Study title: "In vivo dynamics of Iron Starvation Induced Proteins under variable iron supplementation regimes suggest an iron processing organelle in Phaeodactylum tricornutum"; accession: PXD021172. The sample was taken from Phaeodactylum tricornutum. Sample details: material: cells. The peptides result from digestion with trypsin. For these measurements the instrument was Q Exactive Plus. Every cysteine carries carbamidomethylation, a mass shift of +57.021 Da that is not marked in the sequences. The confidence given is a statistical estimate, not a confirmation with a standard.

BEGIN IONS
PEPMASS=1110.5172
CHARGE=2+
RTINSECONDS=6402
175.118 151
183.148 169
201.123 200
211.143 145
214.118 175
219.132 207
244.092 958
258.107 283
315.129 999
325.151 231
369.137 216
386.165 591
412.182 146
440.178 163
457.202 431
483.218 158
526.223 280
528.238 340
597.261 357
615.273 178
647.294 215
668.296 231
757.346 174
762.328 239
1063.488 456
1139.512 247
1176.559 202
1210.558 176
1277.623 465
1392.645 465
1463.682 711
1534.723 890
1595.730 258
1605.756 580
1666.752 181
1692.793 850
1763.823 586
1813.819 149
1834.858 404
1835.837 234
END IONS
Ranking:
1) DQAAAASAAADTISTLDAFTSSL plus a sodium ion in place of a proton (+21.982 Da), site not determined (confidence 90%)
Protein: Uncharacterized protein (PTTT1_LOCUS10776, A0A8J9S4S7)
Location: 160-182
Taxon: Phaeodactylum tricornutum
Precursor neutral mass: 2219.020 Da
Fragment ions: y2 +SL at 219.13 | y7 at 762.33 | y10 +STL at 1063.49 | y11 +I at 1176.56 | y12 +T at 1277.62 | y13 +D at 1392.65 | y14 +A at 1463.68 | y15 +A at 1534.72 | y16 +A at 1605.76 | y17 +S at 1692.79 | y18 +A at 1763.82 | y19 +A at 1834.86 | b2 +DQ at 244.09 | b3 +A at 315.13 | b4 +A at 386.17 | b5 +A at 457.20 | b6 +A at 528.24 | b7 +S at 615.27 | b9 +AA at 757.35 | b17 at 1595.73 | b18 +A at 1666.75 | b19 +F at 1813.82 | y2-H2O at 201.12 | b4-NH3 at 369.14 | b5-NH3 at 440.18 | b7-H2O at 597.26 | b8-H2O at 668.30 | internal-AAA at 214.12 | internal-AAD at 258.11